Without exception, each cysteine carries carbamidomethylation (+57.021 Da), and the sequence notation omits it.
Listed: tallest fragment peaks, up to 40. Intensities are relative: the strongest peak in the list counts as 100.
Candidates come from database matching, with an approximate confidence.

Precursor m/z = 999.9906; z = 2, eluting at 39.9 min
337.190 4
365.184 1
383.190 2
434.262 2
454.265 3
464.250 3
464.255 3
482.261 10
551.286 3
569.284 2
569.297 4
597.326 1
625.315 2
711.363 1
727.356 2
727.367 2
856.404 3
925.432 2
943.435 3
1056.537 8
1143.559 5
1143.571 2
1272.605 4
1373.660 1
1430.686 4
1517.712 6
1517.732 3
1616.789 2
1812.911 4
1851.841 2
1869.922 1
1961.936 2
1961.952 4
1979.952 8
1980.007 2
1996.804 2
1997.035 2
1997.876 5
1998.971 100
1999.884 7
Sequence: EGPVVSGTQ[Deamidated]SPFTNYSVTK (99%)
PTMs: deamidation on Q9
Molecular formula: C88H135N21O32
Cleavages seen: 12 of 18
Measured neutral mass: 1997.967 Da
Order not shown by the fragments: P3-V4, P11-T13, S16-K19
Explained peaks:
| m/z | ion |
|---|---|
| 434.262 | y4 |
| 597.326 | y5 |
| 711.363 | y6 |
| 1056.537 | y9 |
| 1143.571 | y10 |
| 1272.605 | y11 |
| 1373.660 | y12 |
| 1430.686 | y13 |
| 1517.712 | y14 |
| 1616.789 | y15 |
| 1812.911 | y17 |
| 1869.922 | y18 |
| 383.190 | b4 |
| 482.261 | b5 |
| 569.297 | b6 |
| 727.367 | b8 |
| 856.404 | b9 |
| 943.435 | b10 |
| 365.184 | b4-H2O |
| 464.250 | b5-H2O |
| 551.286 | b6-H2O |
| 925.432 | b10-H2O |
| 454.265 | a5 |
| 1998.971 | p |

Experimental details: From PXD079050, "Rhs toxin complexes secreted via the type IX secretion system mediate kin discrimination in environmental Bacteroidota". organism=Chryseobacterium nematophagum. Digestion of the proteins employed trypsin. The instrument used was timsTOF HT.